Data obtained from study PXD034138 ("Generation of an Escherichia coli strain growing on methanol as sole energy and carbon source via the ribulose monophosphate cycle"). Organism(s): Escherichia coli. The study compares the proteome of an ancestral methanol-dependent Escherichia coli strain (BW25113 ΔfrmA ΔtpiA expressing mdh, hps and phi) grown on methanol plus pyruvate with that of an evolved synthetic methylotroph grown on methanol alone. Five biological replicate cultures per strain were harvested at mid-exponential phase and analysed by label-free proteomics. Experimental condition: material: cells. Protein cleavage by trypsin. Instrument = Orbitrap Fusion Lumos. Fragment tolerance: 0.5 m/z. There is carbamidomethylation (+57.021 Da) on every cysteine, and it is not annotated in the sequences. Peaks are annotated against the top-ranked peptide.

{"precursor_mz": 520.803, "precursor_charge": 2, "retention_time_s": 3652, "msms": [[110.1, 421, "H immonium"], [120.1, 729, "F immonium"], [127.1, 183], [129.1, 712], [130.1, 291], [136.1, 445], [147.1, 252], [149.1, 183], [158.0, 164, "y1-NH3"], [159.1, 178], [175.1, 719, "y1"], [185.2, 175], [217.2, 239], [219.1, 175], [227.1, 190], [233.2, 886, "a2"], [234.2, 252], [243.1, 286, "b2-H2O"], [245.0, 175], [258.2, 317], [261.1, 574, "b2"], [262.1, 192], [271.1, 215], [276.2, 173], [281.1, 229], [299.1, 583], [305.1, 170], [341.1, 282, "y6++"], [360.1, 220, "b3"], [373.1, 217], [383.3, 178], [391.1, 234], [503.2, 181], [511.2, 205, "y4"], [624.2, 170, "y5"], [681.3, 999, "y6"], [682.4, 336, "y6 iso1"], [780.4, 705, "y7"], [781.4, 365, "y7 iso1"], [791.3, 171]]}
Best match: LFVGLQHAR, 99%
Elemental formula: C48H77N15O11 | Monoisotopic mass: 1039.5927 Da | Intensity explained: 53% | Backbone bonds with an ion: 5 of 8 | Species: Escherichia coli | Order taken from the database: L1-F2, Q6-A8